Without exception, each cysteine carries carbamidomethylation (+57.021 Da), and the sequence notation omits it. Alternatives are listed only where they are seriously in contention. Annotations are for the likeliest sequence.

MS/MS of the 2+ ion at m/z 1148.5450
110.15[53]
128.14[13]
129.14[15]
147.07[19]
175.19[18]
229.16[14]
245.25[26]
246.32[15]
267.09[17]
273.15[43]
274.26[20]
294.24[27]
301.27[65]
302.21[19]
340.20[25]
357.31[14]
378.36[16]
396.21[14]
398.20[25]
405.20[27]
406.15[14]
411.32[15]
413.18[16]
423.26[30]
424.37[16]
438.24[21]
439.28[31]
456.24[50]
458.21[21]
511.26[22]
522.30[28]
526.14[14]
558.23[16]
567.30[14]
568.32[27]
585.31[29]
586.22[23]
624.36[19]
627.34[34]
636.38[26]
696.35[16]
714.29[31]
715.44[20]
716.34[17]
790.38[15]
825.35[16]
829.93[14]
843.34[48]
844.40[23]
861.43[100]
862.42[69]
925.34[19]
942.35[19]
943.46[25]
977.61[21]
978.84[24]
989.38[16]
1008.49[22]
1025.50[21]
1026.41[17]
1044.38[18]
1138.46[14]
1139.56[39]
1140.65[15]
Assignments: 147.07 y(1) +K, 294.24 y(2) +F, 423.26 y(3) +E, 522.30 y(4) +V, 636.38 y(5) +N, 861.43 y(7) +PQ, 844.40 b(6), 943.46 b(7) +V, 1044.38 b(8) +T, 405.20 y(3)-H2O, 439.28 b(3)-H2O, 568.32 b(4)-H2O, 558.23 a(4), 129.14 a(1) or y(1)-H2O, 110.15 imm. H, 862.42 y(7) iso1
Top hit: (carb)-LYHEEEVTLYDPQNVEFK, 0.45; or anything else, 0.55
Measured neutral mass: 2295.075 Da

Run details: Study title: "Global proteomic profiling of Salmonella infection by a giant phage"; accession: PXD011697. Sample conditions: organism: Salmonella enterica serovar Typhimurium; material: cells; medium: M9CA medium with glucose. Proteins were digested with trypsin. For these measurements the instrument was Orbitrap Fusion Lumos. Low-resolution MS/MS; allow 0.5 m/z on fragment masses.